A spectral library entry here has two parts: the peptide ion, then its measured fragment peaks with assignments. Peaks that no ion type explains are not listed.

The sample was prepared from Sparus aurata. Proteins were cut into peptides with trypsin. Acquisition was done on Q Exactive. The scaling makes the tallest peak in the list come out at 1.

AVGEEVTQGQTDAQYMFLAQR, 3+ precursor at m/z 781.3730
[171.11,0.293] "b2", [175.12,0.486] "y1", [228.13,0.137] "b3",
[303.18,0.172] "y2", [313.19,0.096] "internal-LAQ", [316.11,0.192] "internal-GEE",
[374.21,0.447] "y3", [486.22,0.172] "b5", [487.30,0.421] "y4",
[585.29,0.253] "b6", [634.36,0.864] "y5", [765.40,0.862] "y6",
[814.39,0.126] "b8", [928.47,1.000] "y7", [1039.50,0.106] "y8-17",
[1056.53,0.281] "y8", [1127.56,0.154] "y9", [1215.54,0.098] "b12",
[1242.59,0.123] "y10"
Confidence: almost certain